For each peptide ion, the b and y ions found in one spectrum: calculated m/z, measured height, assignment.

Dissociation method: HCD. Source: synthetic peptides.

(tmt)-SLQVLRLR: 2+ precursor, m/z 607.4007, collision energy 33
175.119	999	y1
288.203	260	y2
317.202	470	b1
430.286	300	b2
444.304	80	y3
449.303	80	y7++
463.803	350	b6++
520.345	240	b7++
557.388	100	y4
558.345	350	b3
656.457	80	y5
657.413	330	b4
770.497	180	b5
784.515	150	y6
897.599	120	y7
926.598	180	b6
1039.682	310	b7

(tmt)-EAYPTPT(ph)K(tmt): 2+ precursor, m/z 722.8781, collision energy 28
359.213	260	b1
376.276	549	y1
430.250	350	b2
593.313	999	b3
654.343	110	y3
690.366	949	b4
791.414	220	b5
852.443	140	y5
1015.506	40	y6
1086.543	40	y7

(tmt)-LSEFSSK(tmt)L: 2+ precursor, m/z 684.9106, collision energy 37
343.254	480	b1
430.286	200	b2
489.360	80	y2
559.329	410	b3
576.392	220	y3
619.363	290	b7++
663.424	400	y4
706.397	240	b4
793.429	240	b5
810.492	430	y5
880.461	190	b6
939.535	280	y6
1026.567	999	y7

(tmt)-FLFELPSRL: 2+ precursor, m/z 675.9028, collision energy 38
132.102	20	y1
288.203	80	y2
375.235	30	y3
377.239	999	b1
472.288	559	y4
490.323	500	b2
585.372	549	y5
610.355	250	b8++
637.391	300	b3
714.414	100	y6
766.434	829	b4
861.483	270	y7
879.518	380	b5
974.567	240	y8
1063.603	50	b7

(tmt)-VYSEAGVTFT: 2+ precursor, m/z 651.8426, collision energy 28
267.134	549	y2
368.182	120	y3
708.377	270	b4
779.414	380	b5
836.435	999	b6
935.504	969	b7
1036.551	669	b8

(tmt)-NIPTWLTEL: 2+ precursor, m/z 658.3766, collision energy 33
132.102	70	y1
261.145	90	y2
344.213	80	b1
362.192	150	y3
457.297	719	b2
554.350	30	b3
655.398	949	b4
841.477	999	b5
954.561	400	b6
1055.609	160	b7
1184.651	50	b8

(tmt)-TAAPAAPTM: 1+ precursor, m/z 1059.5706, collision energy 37
251.106	110	y2
331.218	370	b1
348.159	240	y3
402.255	909	b2
419.196	40	y4
473.292	999	b3
570.345	190	b4
641.382	579	b5
712.419	170	b6

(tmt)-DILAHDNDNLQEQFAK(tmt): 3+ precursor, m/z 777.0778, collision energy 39
345.197	260	b1
376.276	480	y1
390.234	160	b5++
447.313	589	y2
447.748	440	b6++
458.281	310	b2
504.769	240	b7++
562.283	629	b8++
571.365	569	b3
594.381	529	y3
619.304	669	b9++
642.402	999	b4
675.846	240	b10++
722.440	280	y4
739.875	80	b11++
779.461	120	b5
804.397	40	b12++
851.482	340	y5
894.488	140	b6
979.541	180	y6
1008.531	20	b7
1092.625	30	y7
1123.558	50	b8
1206.668	20	y8
1237.601	50	b9

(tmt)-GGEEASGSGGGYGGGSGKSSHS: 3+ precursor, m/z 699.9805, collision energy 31
106.050	40	y1
243.109	170	y2
330.141	60	y3
402.186	190	y9++
417.173	170	y4
430.696	440	y10++
473.256	110	b3
512.228	220	y11++
540.739	180	y12++
569.250	130	y13++
597.760	260	y14++
602.298	480	b4
641.276	90	y15++
669.787	150	y16++
673.335	539	b5
746.343	200	y8
760.367	290	b6
803.364	340	y9
817.389	220	b7
860.386	999	y10
904.421	240	b8
961.442	160	b9
1018.464	130	b10
1023.449	120	y11
1075.485	549	b11
1080.470	100	y12
1137.492	90	y13
1194.513	140	y14

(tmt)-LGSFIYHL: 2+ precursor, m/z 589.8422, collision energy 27
269.161	879	y2
343.254	40	b1
432.224	200	y3
487.308	30	b3
524.295	999	b7++
545.308	20	y4
634.376	210	b4
747.460	579	b5
836.430	20	y7
910.524	979	b6

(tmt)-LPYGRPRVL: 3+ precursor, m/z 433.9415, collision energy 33
132.102	110	y1
231.170	40	y2
242.666	70	y4++
343.254	999	b1
408.750	200	b5++
440.307	60	b2
457.276	50	b6++
479.285	460	y8++
484.324	559	y4
603.370	140	b3
660.392	90	b4
957.563	40	y8

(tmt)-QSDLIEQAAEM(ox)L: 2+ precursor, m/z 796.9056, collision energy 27
279.137	999	y2
408.180	287	y3
479.217	202	y4
550.254	117	y5
560.288	53	b3
673.372	234	b4
678.313	74	y6
786.456	723	b5
807.355	53	y7
915.498	478	b6
1043.557	606	b7
1114.594	744	b8
1185.631	531	b9
1314.674	542	b10

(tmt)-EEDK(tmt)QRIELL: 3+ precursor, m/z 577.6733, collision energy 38
132.102	333	y1
245.186	200	y2
359.213	200	b1
480.774	599	b4++
488.255	200	b2
544.803	333	b5++
564.869	999	y7++
603.282	733	b3
622.382	200	y8++
686.904	200	y9++
743.917	133	b8++

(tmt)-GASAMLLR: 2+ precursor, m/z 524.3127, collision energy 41
175.119	849	y1
287.192	90	b1
288.203	80	y2
358.229	80	b2
401.287	40	y3
445.261	190	b3
516.298	789	b4
532.328	40	y4
603.365	30	y5
647.338	999	b5
690.397	70	y6
760.422	340	b6
761.434	120	y7
873.507	80	b7